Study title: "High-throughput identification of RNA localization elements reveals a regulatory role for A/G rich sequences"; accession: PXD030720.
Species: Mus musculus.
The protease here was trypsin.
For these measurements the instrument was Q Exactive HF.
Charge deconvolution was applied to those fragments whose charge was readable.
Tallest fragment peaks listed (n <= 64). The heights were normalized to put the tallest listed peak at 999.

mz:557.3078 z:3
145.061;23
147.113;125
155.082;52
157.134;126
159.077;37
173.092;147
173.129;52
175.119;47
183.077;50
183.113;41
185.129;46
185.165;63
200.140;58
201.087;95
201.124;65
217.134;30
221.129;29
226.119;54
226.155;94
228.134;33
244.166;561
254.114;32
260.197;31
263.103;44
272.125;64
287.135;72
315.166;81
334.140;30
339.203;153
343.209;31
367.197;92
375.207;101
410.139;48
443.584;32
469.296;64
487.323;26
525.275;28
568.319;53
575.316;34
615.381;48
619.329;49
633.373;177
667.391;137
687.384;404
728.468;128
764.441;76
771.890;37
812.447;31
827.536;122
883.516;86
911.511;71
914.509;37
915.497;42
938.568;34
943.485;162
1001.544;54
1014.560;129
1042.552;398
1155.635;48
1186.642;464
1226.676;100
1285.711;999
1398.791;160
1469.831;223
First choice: EAAIVSRPLNPFMPK (prob. 99%)
Mass error: -0.3 ppm | Matched intensity: 50% | Bonds covered: 8 of 14 | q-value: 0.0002 | Organism: Mus musculus | Order not shown by the fragments: E1-A2, S6-N10, P11-F12
Peaks accounted for: 147.113 is y1; 157.134 is internal-AI-CO; 173.092 is a2; 183.077 is b2-H2O; 185.129 is internal-AI; 200.140 is internal-LN-CO; 201.087 is b2; 226.155 is y2-H2O; 228.134 is internal-LN; 244.166 is y2; 254.114 is b3-H2O; 272.125 is b3; 343.209 is internal-VSR; 367.197 is b4-H2O; 375.207 is y3; 619.329 is y5; 1186.642 is y10; 1285.711 is y11; 1398.791 is y12; 1469.831 is y13